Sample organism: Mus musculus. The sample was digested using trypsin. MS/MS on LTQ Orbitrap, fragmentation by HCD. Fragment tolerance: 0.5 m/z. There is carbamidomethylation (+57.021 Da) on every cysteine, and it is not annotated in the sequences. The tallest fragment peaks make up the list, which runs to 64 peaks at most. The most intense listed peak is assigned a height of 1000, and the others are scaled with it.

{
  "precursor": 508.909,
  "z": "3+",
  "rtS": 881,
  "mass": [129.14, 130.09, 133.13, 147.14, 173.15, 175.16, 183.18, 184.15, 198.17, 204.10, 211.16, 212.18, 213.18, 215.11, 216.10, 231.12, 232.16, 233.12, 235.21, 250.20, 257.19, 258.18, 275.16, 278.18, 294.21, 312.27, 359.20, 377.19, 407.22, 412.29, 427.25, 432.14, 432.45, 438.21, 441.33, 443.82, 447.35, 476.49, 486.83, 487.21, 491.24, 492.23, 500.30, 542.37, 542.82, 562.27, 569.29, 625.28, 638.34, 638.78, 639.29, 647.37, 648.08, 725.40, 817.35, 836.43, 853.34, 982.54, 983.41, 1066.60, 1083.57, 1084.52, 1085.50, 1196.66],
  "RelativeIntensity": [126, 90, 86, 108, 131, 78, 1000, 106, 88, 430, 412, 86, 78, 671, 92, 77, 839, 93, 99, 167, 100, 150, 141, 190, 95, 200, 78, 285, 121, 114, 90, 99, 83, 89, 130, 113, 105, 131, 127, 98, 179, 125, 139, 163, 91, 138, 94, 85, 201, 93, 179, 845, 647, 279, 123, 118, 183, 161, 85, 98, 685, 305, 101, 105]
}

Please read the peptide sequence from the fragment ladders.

Precursor record: m/z 508.909 | charge 3+ | neutral mass 1523.705 Da.

y series from the C-terminal end, starting value H2O + H+ (19.018):
y1 147.14: +128.12 = K/Q
y2 275.16: +128.02 = K/Q
y3 412.29: +137.13 = H
y5 638.34: +226.05 = possibly E + P, or L/I + L/I
y6 725.40: +87.06 = S
y7 853.34: +127.94 = K/Q
y8 982.54: +129.20 = E
y9 1083.57: +101.03 = T
y10 1196.66: +113.09 = L/I
From the final y ion to the full peptide (MH+): 328.05 = a gap of unknown composition

Together the steps give [328.05]LTE(K/Q)S[226.05]H(K/Q)(K/Q), with each open stretch written as its mass. Leu and Ile weigh the same, so both are written L.

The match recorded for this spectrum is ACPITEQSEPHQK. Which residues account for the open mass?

AC[Carbamidomethyl]P accounts for the 328.05 gap (calc. 328.121).
EP accounts for the 226.05 gap (calc. 226.095).
Total: 1523.704 Da calculated, 1523.705 Da from the precursor.

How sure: very strong
Annotation: 129.14 y1-H2O; 147.14 y1; 204.10 a2; 232.16 b2; 257.19 y2-H2O; 258.18 y2-NH3; 275.16 y2; 412.29 y3; 427.25 y7++; 432.14 y11+++; 542.37 y9++; 638.34 y5; 647.37 y11++; 725.40 y6; 836.43 y7-NH3; 853.34 y7; 982.54 y8; 983.41 y8 isotope; 1083.57 y9; 1084.52 y9 isotope; 1196.66 y10